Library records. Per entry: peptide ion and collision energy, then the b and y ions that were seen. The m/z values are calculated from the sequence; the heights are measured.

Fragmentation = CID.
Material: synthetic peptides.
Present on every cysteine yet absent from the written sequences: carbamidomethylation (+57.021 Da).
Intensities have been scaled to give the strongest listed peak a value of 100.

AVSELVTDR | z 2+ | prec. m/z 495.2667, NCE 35
171.11	15 b2
175.12	5 y1
258.14	5 b3
290.15	11 y2
366.70	1 y6^2
387.19	10 b4
391.19	45 y3
410.21	27 y7^2
459.75	6 y8^2
490.26	28 y4
500.27	3 b5
599.34	28 b6
603.35	29 y5
700.39	7 b7
732.39	12 y6
815.41	2 b8
819.42	100 y7

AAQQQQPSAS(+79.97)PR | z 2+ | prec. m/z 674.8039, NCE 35
271.14	4 b3
272.17	15 y2
399.20	9 b4
411.68	1 y7^2
439.17	23 y3
475.71	3 y8^2
510.21	11 y4
527.26	20 b5
539.74	4 y9^2
597.24	13 y5
603.77	18 y10^2
639.29	14 y11^2
655.32	79 b6
694.29	100 y6
822.35	11 y7
839.40	3 b8
910.44	10 b9
950.41	4 y8
1077.44	2 b10
1078.47	2 y9

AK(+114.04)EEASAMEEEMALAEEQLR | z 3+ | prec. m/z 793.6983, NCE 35
288.20	11 y2
314.18	3 b2
373.20	3 y6^2
416.26	21 y3
429.74	2 y7^2
443.22	5 b3
465.26	2 y8^2
530.78	2 y9^2
545.30	51 y4
572.27	11 b4
595.30	3 y10^2
643.30	12 b5
659.82	7 y11^2
660.27	13 b11^2
674.35	98 y5
724.34	4 y12^2
725.79	16 b12^2
730.34	15 b6
745.38	100 y6
761.31	44 b13^2
801.37	8 b7
817.86	52 b14^2
825.38	2 y14^2
853.37	52 b15^2
858.47	42 y7
868.90	3 y15^2
904.41	4 y16^2
917.90	19 b16^2
929.51	20 y8
932.41	9 b8
968.93	3 y17^2
982.42	29 b17^2
1033.46	2 y18^2
1046.45	39 b18^2
1060.55	6 y9
1061.46	8 b9
1102.99	46 b19^2
1189.59	2 y10
1190.50	4 b10
1319.54	3 b11
1450.58	2 b12
1521.62	2 b13
1634.70	1 b14

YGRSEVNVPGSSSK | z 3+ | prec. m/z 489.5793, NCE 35
281.65	42 y6^2
331.18	2 y7^2
346.67	3 b6^2
388.20	1 y8^2
403.69	17 b7^2
453.23	84 b8^2
465.23	7 y5
501.75	2 b9^2
562.28	100 y6
593.27	1 b5
661.35	4 y7
692.34	6 b6
775.39	3 y8
806.38	14 b7
905.45	16 b8